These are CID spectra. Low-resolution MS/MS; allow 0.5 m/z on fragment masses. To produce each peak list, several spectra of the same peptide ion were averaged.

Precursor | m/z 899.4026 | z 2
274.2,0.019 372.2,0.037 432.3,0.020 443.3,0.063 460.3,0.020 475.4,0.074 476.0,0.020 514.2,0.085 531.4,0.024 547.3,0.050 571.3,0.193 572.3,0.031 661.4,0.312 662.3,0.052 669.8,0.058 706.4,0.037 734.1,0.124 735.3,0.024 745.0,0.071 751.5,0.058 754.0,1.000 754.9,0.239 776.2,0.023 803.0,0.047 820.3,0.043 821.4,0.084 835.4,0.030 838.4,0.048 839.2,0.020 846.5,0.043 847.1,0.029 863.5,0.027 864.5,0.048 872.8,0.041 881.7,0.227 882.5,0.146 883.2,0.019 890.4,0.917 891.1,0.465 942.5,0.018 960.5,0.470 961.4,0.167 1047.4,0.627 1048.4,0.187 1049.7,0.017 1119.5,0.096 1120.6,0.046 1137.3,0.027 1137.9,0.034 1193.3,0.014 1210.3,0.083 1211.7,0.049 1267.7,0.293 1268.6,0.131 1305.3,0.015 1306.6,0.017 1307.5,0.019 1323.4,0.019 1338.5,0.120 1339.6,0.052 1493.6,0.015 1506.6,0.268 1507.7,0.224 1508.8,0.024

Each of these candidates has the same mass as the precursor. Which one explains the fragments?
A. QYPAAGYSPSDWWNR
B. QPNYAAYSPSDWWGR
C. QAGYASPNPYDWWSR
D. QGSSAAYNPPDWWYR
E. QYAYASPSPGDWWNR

A

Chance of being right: 0.99
Matched peaks: 475.4 = y3, 661.4 = y4, 776.2 = y5, 863.5 = y6, 960.5 = y7, 1047.4 = y8, 1210.3 = y9, 1267.7 = y10, 1338.5 = y11, 669.8 = y11²⁺, 1506.6 = y13, 754.0 = y13²⁺, 835.4 = y14²⁺, 460.3 = b4, 531.4 = b5, 751.5 = b7, 838.4 = b8, 1137.3 = b11, 846.5 = y6-NH3, 942.5 = y7-H2O, 745.0 = y13-H2O²⁺, 274.2 = b2-H2O, 372.2 = b3-NH3, 443.3 = b4-NH3, 514.2 = b5-NH3, 571.3 = b6-NH3, 820.3 = b8-H2O, 821.4 = b8-NH3, 1119.5 = b11-H2O, 1306.6 = b12-NH3, 432.3 = a4, 890.4 = precursor-H2O²⁺, 572.3 = b6-NH3+i, 662.3 = y4+i, 961.4 = y7+i, 1048.4 = y8+i, 1268.6 = y10+i, 1339.6 = y11+i, 1507.7 = y13+i